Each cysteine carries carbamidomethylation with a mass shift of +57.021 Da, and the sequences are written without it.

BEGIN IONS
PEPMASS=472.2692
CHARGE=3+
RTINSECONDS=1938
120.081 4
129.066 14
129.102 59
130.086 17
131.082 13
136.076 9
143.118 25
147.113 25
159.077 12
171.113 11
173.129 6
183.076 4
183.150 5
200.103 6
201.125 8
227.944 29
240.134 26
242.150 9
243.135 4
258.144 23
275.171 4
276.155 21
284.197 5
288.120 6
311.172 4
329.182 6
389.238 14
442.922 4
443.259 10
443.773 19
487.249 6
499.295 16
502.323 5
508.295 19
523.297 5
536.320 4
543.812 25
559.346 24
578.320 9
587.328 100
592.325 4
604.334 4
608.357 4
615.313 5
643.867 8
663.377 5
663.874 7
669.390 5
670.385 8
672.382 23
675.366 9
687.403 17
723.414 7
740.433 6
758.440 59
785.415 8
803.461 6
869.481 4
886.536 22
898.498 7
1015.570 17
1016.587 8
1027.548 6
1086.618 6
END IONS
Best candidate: AGLSAEKAQGLLEK (0.99)
Mods: none | Chemical formula: C61H107N17O21 | Theoretical neutral mass: 1413.7827 Da | Error: +2.1 ppm | Explained intensity: 77% | Bonds covered: 13 of 13 | From protein: Glutathione S-transferase kappa (Gstk1, A0AAX6RII6) | Position in protein: 171-184 | Protein's organism: Heterocephalus glaber | Precursor neutral mass: 1413.786 Da | Residues whose order the peaks leave open: none
Explained peaks: 129.066 b2, 129.102 y1-H2O, 130.086 y1-NH3, 131.082 int(SA-CO), 143.118 int(GL-CO), 147.113 y1, 159.077 int(SA), 171.113 int(GL), 173.129 int(LS-CO), 200.103 int(AQ), 201.125 int(LS), 242.150 b3, 243.135 int(LE), 258.144 y2-H2O, 276.155 y2, 284.197 int(GLL), 288.120 int(SAE), 311.172 b4-H2O, 329.182 b4, 389.238 y3, 443.773 y8++, 502.323 y4, 508.295 y9++, 543.812 y10++, 559.346 y5, 578.320 y11-H2O++, 587.328 y11++, 643.867 y12++, 663.377 y13-H2O++, 663.874 y13-NH3++, 669.390 y6-H2O, 670.385 y6-NH3, 672.382 y13++, 687.403 y6, 740.433 y7-H2O, 758.440 y7, 886.536 y8, 1015.570 y9, 1086.618 y10

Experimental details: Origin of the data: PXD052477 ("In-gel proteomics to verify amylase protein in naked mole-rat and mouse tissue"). Species in the dataset: Mus musculus and Heterocephalus glaber. The study asks how naked mole-rat hearts handle glycogen under anoxia and whether amylase protein is present in naked mole-rat and mouse organs. Heart, liver and brain homogenates from both species were separated by SDS-PAGE, and bands in the expected amylase size ranges were excised and analysed by proteomics to verify amylase. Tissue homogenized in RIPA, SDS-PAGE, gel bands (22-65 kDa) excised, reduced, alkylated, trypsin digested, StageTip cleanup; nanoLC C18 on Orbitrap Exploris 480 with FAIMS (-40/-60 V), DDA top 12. The sample: extract: in-gel tryptic digest. The protease used was trypsin. Spectra from Orbitrap Exploris 480, fragmentation method HCD.